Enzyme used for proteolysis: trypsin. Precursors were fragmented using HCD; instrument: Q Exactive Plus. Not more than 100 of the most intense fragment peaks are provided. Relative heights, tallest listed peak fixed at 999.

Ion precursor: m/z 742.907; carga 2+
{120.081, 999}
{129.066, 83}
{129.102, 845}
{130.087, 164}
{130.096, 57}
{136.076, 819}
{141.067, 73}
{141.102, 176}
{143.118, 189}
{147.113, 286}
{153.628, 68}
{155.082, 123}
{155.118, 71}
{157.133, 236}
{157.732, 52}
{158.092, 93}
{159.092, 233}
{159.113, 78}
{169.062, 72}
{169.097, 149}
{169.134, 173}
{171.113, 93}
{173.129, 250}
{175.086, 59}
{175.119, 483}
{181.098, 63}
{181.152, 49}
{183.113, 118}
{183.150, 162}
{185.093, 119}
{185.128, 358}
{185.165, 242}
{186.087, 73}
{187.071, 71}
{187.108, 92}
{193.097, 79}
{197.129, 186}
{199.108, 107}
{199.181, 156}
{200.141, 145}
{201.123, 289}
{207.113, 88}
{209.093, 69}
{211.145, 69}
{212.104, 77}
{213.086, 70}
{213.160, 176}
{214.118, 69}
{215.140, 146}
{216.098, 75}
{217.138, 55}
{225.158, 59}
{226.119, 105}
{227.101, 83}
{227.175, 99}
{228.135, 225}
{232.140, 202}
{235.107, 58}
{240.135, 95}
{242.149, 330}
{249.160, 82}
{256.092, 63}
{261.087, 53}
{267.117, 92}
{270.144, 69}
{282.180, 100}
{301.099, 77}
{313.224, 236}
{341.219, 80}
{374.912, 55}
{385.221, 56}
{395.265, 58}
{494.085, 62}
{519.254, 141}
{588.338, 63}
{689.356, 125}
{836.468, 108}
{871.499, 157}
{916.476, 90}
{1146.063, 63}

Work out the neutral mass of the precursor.
From (m/z − 1.00728) × 2 we get 1483.799 Da.

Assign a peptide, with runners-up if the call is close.
  LAGVLDNLGISAEGR (confidence 99%)

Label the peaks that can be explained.
157.13 (a2); 158.09 (y1-NH3); 175.12 (y1); 185.13 (b2); 232.14 (y2); 242.15 (b3); 313.22 (a4); 341.22 (b4); 519.25 (y5); 689.36 (y7); 916.48 (y9)

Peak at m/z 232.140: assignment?
For m/z 232.140, the assignment is y2: the last 2 residues (GR), charge 1+.